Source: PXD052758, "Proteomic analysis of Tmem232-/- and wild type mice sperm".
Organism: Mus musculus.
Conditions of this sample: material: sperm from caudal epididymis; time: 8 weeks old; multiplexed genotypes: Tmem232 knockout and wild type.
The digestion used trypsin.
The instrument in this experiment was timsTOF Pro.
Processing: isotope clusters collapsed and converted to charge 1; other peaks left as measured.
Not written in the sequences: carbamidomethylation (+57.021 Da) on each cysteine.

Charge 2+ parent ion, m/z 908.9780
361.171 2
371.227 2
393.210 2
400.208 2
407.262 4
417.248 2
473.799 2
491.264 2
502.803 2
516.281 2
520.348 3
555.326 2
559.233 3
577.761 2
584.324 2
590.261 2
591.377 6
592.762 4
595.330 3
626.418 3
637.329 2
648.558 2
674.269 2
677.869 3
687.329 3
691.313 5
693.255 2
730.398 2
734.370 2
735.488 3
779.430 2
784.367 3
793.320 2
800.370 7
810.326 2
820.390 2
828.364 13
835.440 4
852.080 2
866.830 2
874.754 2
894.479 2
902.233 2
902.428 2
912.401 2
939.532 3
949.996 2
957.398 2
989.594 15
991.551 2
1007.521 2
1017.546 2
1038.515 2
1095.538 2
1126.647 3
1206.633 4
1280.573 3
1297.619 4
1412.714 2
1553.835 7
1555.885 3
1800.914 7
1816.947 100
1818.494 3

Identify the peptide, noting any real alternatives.
FDLSNNHPLGMAIFLK 99%

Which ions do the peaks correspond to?
407.26: y3 | 520.35: y4 | 591.38: y5 | 989.59: y9 | 1126.65: y10 | 677.87: y12++ | 835.44: y15++ | 691.31: b6 | 828.36: b7 | 1038.52: b9 | 1095.54: b10 | 1297.62: b12 | 674.27: b6-NH3 | 1280.57: b12-NH3 | 800.37: a7 | 1816.95: prec

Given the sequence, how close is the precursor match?
A theoretical m/z of 908.9744 puts the error at +4.0 ppm.